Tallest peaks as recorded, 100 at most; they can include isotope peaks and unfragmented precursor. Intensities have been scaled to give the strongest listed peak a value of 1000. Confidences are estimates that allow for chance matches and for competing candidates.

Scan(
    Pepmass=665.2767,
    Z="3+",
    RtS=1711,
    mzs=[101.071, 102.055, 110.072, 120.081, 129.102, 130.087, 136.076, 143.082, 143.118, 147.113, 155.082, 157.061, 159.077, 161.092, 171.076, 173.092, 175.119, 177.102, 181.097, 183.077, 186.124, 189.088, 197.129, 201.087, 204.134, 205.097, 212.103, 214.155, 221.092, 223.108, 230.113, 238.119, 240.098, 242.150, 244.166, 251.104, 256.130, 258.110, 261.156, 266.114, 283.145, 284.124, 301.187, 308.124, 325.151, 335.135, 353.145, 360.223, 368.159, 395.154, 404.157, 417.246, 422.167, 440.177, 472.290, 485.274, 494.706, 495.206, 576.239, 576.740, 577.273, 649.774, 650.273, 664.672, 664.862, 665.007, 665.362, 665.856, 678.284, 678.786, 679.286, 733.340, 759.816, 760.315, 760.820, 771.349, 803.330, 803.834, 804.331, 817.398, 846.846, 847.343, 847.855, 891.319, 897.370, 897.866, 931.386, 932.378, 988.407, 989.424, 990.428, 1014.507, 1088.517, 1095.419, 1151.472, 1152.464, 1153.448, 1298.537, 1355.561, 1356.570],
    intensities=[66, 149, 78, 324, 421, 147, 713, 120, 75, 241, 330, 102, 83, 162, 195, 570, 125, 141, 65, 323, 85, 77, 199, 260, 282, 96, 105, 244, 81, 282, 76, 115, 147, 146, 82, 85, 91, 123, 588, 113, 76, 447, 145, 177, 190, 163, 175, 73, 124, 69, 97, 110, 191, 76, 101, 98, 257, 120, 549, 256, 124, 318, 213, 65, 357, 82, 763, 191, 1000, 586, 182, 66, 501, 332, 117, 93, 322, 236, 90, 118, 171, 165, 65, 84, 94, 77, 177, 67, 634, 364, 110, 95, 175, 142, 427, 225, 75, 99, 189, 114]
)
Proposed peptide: EATSSYGFYGC(+57.02)H(+57.02)C(+57.02)GVGGK
Estimated probability: 0.90
Close rivals: nothing close
Molecular formula: C84H120N24O29S2 | Calculated mass: 1992.8094 Da | Error: -0.6 ppm | Cleavages seen: 16 of 17 | Neutral mass: 1992.808 Da | Order taken from the database: E1-A2
Fragment assignments: 678.284 (y12++); 136.076 (imm. Y); 988.407 (y9); 261.156 (y3); 678.786 (y12++ isotope); 173.092 (a2); 576.239 (y10++); 759.816 (y13++); 284.124 (b3-H2O); 1151.472 (y10); 129.102 (y1-H2O); 760.315 (y13++ isotope); 120.081 (imm. F); 183.077 (b2-H2O); 803.330 (y14++); 649.774 (y11++); 204.134 (y2); 223.108 (internal-SY-CO); 201.087 (b2); 494.706 (y9++); 576.740 (y10++ isotope); 147.113 (y1); 803.834 (y14++ isotope); 650.273 (y11++ isotope); 171.076 (internal-TS-H2O); 1355.561 (y12); 679.286 (y12++ 2nd isotope); 931.386 (y8); 308.124 (internal-SYG); 846.846 (y15++); 847.343 (y15++ isotope); 161.092 (internal-TS-CO); 102.055 (a1); 130.087 (y1-NH3); 177.102 (internal-GF-CO); 368.159 (internal-YGF); 577.273 (y6); 495.206 (y9++ isotope); 760.820 (y13++ 2nd isotope); 1356.570 (y12 isotope); 417.246 (y5); 1298.537 (y11); 205.097 (internal-GF); 897.370 (y16++); 771.349 (y7); 804.331 (y14++ 2nd isotope); 251.104 (internal-SY); 186.124 (y2-H2O); 221.092 (internal-YG); 110.072 (imm. H); 897.866 (y16++ isotope); 189.088 (internal-TS); 360.223 (y4); 395.154 (internal-SSYG)

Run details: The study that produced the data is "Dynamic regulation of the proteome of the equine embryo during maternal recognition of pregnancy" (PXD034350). The specimen is from Equus caballus. Experimental condition: material: embryo (conceptus). The peptides come from proteins digested with trypsin. Instrument and fragmentation method: Q Exactive HF, HCD.